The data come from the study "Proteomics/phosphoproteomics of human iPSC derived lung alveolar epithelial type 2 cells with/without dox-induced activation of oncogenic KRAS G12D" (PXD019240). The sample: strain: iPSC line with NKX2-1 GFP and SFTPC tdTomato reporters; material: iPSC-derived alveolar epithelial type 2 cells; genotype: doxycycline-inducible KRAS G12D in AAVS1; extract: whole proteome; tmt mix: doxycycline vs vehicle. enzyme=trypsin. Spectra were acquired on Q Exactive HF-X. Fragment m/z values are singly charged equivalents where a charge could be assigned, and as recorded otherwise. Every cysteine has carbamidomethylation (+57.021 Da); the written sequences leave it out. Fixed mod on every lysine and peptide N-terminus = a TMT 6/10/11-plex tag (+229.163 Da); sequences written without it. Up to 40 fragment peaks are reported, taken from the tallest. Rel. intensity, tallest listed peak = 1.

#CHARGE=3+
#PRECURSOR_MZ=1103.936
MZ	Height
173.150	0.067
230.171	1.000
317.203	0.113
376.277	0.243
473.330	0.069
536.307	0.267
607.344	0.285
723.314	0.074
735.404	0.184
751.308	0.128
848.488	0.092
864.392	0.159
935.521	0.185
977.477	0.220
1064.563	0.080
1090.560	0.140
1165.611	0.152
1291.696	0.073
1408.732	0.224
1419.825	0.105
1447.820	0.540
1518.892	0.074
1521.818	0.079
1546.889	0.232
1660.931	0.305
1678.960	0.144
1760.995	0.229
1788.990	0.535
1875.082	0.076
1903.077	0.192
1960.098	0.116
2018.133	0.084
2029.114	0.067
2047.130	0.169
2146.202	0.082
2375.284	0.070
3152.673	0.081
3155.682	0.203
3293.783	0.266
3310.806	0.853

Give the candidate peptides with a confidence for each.
SCNCLLLKVNQIGSVTESLQACK
How sure: very strong

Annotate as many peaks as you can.
230.17	cleaved tag
1447.82	b8
1788.99	b11
1660.93	b10
607.34	y3
536.31	y2
376.28	y1
1546.89	b9
1761.00	a11
1408.73	y11
977.48	b6
935.52	y6
735.40	y4
864.39	b5
1165.61	y8
1090.56	b7
751.31	b4
317.20	b1
1419.83	a8
848.49	y5
1064.56	y7
1521.82	y12
723.31	a4
1518.89	a9
2375.28	b17
2029.11	b14-NH3

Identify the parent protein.
Alpha-enolase (ENO1, P06733), residues 336 to 358.